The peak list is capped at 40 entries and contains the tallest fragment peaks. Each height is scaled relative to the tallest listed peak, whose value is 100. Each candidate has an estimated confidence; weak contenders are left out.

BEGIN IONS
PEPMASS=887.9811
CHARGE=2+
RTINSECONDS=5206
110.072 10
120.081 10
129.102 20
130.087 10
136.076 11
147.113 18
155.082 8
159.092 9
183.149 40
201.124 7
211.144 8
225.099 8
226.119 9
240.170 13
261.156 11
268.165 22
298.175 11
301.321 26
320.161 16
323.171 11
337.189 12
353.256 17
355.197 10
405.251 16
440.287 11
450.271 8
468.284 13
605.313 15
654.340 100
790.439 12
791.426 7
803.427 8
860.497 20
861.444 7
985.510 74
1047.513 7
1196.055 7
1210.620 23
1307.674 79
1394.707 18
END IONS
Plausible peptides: {"LGPISPPQPPSVSAWNK": 0.99}
Mods: none | Chemical formula: C82H127N21O23 | Precursor error: +3.5 ppm | Bond coverage: 7 of 16 | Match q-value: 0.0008 | Source protein: Protein PRRC2C (Prrc2c, Q3TLH4) | Location: 1961-1977 | Protein's organism: Mus musculus
Identified fragments:
147.113: y1
261.156: y2
985.510: y9
1210.620: y11
1307.674: y12
654.340: y12(2+)
1394.707: y13
268.165: b3
468.284: b5
790.439: b8
129.102: y1-H2O
130.087: y1-NH3
450.271: b5-H2O
240.170: a3
440.287: a5
155.082: internal GP
183.149: internal PI-CO
201.124: internal IS
211.144: internal PI
226.119: internal PQ
298.175: internal PIS
323.171: internal PPQ
355.197: internal GPIS
159.092: Imm-W

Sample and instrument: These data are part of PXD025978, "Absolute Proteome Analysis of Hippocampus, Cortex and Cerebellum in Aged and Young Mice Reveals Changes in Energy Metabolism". The analysed material came from Mus musculus. Conditions of this sample: strain: C57BL/10J; extract: SDS lysate, MED FASP LysC and trypsin digest. Protease: trypsin. Fragment spectra were generated by HCD and measured on Q Exactive HF.